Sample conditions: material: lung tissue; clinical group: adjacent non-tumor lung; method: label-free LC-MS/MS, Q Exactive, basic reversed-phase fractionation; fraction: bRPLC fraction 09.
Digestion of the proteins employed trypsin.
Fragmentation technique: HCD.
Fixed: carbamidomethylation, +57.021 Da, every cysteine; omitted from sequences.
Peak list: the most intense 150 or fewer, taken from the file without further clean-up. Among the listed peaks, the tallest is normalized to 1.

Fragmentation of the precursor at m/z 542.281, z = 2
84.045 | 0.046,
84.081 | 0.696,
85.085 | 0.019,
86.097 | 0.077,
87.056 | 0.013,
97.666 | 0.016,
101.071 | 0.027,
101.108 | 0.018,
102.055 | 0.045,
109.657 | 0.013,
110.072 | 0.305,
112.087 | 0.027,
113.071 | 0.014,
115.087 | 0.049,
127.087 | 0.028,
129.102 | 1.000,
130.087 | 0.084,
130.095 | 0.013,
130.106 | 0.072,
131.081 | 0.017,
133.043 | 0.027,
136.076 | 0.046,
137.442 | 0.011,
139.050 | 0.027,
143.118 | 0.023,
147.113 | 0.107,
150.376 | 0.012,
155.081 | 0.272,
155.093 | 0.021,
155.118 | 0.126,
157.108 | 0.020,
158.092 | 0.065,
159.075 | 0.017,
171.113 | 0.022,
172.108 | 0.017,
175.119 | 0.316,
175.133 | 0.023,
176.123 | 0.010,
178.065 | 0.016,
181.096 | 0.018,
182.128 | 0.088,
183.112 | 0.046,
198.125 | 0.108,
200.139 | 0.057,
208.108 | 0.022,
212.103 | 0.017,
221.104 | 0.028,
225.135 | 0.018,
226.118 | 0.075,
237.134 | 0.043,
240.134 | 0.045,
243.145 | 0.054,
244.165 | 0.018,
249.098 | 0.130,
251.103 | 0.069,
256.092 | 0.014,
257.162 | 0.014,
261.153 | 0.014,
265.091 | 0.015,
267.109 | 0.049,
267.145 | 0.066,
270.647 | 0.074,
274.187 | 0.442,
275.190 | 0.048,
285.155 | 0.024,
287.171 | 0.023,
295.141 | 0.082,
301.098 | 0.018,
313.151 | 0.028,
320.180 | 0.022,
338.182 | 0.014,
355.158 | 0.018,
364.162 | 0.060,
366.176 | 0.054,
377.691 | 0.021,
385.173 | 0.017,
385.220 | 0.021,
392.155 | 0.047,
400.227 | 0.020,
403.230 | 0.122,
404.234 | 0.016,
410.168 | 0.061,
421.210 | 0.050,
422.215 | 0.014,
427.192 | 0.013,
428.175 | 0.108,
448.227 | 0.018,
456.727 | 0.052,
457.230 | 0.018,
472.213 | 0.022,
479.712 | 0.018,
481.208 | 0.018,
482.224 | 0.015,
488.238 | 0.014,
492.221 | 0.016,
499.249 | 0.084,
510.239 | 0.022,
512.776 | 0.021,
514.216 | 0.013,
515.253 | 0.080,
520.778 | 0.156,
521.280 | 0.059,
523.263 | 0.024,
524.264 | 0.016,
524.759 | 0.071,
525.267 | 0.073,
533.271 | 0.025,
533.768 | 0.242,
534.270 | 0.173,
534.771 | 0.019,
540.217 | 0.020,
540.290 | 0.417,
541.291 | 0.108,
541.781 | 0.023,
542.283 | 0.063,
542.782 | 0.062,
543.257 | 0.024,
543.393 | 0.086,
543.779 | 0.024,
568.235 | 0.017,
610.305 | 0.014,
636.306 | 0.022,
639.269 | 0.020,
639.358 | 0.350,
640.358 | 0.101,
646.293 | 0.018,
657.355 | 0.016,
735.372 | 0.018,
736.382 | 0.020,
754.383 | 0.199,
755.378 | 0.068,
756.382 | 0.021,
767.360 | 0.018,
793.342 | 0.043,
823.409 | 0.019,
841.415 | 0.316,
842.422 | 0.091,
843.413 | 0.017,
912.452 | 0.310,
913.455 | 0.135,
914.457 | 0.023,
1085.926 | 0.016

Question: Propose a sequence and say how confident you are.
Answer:
1. (carb)-KASDVHEVR: 99%

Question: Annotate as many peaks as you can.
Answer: 84.045 (immonium E-18), 84.081 (immonium K-17), 85.085 (immonium K-17 M+1), 101.108 (immonium K), 102.055 (immonium E), 110.072 (immonium H), 112.087 (immonium R-17), 131.081 (internal-AS-28), 157.108 (y(1)-18), 158.092 (y(1)-17), 159.075 (internal-AS), 172.108 (b(1)), 175.119 (y(1)), 176.123 (y(1) M+1), 225.135 (b(2)-18), 226.118 (b(2)-17), 237.134 (internal-VH), 243.145 (b(2)), 249.098 (internal-HE-18), 257.162 (y(2)-17), 267.109 (internal-HE), 270.647 (y(4)^2), 274.187 (y(2)), 275.190 (y(2) M+1), 313.151 (b(3)-17), 320.180 (y(5)^2), 366.176 (internal-VHE), 377.691 (y(6)^2), 385.220 (y(3)-18), 403.230 (y(3)), 404.234 (y(3) M+1), 421.210 (y(7)^2), 427.192 (b(4)-18), 428.175 (b(4)-17), 456.727 (y(8)^2), 457.230 (y(8)^2 M+1), 523.263 (y(4)-17), 524.264 (y(4)-17 M+1), 533.271 (prec-18^2), 533.768 (prec-17^2), 534.270 (prec-17^2 M+1), 534.771 (prec-17^2 M+2), 540.290 (y(4)), 541.291 (y(4) M+1), 542.283 (prec^2), 542.782 (prec^2 M+1), 639.358 (y(5)), 640.358 (y(5) M+1), 736.382 (y(6)-18), 754.383 (y(6)), 793.342 (b(7)-17), 823.409 (y(7)-18), 841.415 (y(7)), 842.422 (y(7) M+1), 912.452 (y(8)), 913.455 (y(8) M+1), 914.457 (y(8) M+2)

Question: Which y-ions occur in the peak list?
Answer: y1, y2, y3, y4, y5, y6, y7 and y8.

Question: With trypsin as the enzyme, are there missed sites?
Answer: 1 missed: after K1.

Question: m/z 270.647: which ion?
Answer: The peak at m/z 270.647 is y(4)^2: the last 4 residues (HEVR), charge 2+.